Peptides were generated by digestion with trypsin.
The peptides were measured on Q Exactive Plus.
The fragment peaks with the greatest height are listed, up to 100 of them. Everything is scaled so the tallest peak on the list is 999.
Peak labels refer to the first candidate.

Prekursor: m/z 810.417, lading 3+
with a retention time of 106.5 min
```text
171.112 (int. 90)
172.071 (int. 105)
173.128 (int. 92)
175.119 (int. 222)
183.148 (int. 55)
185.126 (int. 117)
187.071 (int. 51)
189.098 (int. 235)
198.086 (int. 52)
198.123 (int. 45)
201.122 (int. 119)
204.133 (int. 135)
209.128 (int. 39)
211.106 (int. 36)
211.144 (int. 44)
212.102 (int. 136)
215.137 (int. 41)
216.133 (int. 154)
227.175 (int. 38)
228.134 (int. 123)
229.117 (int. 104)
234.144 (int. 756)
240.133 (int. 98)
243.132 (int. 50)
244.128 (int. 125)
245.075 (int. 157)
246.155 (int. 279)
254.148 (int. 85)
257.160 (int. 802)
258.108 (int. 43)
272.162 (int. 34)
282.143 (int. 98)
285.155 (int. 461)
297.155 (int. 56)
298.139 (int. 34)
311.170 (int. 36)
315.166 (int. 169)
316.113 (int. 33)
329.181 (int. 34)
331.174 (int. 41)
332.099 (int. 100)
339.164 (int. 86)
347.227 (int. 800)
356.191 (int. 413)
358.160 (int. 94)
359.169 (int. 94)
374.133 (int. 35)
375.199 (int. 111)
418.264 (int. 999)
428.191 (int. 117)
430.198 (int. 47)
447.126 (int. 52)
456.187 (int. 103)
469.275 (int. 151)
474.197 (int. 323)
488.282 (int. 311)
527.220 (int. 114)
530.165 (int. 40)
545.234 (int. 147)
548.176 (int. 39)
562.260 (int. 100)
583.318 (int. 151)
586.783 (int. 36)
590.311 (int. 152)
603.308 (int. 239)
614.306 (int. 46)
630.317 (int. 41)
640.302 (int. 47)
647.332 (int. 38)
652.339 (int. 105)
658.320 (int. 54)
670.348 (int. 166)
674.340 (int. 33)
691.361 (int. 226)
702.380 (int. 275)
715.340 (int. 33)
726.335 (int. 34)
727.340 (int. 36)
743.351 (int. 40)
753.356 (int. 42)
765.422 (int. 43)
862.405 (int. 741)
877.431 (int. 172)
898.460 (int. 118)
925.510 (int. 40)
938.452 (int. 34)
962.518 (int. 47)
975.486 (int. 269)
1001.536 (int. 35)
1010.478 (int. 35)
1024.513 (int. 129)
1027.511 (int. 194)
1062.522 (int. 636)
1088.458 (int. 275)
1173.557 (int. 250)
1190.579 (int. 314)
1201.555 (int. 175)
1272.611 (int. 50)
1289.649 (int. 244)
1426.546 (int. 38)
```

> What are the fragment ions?
ion	m/z
a_2+	257.160
y_7+	862.405
y_9+	1062.522
b_2+	285.155
b_3+	356.191
y_10+	1190.579
y_4+	488.282
y_2+	246.155
y_6+	702.380
y_8+	975.486
y_10-NH3+	1173.557
y_11+	1289.649
y_5+	603.308
y_1+	175.119
b_9+	1027.511
int LNS	315.166
b_6+	670.348
int DE	245.075
b_4+	469.275
b_5+	583.318
int LN	228.134
int SL	201.122
b_8+	898.460
int IA	185.126
y_3+	375.199
b_1+	172.071
b_6-H2O+	652.339
int LD	229.117
int LDE	358.160
int SL-CO	173.128
b_3-NH3+	339.164
int LNS-H2O	297.155
y_11-NH3+	1272.611
int EI	243.132
b_7-H2O+	765.422
int EI-CO	215.137
int QSL-H2O	311.170
y_10-H2O++	586.783
b_9-NH3+	1010.478
int QSL	329.181

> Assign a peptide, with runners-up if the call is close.
(cam)-NIALNSLDEIVQSLC(cam)VDIEAR (confidence 0.90)

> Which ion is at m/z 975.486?
That's y_8+ at m/z 975.486, in other words the last 8 residues (LCVDIEAR), charge 1+.

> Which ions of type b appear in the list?
b1, b2, b3, b4, b5, b6, b8 and b9.

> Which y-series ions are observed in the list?
y1, y2, y3, y4, y5, y6, y7, y8, y9, y10 and y11.

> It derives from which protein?
ATP synthase subunit b', chloroplastic (atpF2, A0T0E8), residues 133 to 153.